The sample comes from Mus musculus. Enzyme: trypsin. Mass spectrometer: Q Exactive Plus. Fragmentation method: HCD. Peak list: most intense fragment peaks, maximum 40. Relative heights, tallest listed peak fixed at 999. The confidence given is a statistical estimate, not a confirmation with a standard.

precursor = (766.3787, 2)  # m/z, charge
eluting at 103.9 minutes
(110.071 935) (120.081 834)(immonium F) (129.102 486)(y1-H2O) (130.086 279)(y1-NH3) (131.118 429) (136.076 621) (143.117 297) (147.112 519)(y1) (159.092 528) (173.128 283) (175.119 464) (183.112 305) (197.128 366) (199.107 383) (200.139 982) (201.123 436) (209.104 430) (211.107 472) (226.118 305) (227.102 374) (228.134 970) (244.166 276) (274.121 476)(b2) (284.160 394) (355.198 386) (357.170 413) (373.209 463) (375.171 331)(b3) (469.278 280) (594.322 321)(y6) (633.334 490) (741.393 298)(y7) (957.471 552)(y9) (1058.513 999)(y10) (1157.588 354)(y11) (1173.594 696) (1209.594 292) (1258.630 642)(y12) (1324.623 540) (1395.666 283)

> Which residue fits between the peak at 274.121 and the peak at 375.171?
Measured gap 101.050 versus residue mass 101.048: a match to threonine (T).

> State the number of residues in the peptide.
Its length is 14 residues.

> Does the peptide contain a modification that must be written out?
Yes, this peptide has carbamidomethylation on C2.

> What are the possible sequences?
IC[Carbamidomethyl]TVTSEFSGGFVK [high]

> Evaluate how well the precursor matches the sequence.
By calculation the m/z is 766.3767, which means an error of +2.6 ppm.

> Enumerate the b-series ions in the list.
b2 and b3.

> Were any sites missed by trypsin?
It has none.

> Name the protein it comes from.
NACHT and WD repeat domain-containing protein 2 (Nwd2, Q6P5U7), residues 1133 to 1146.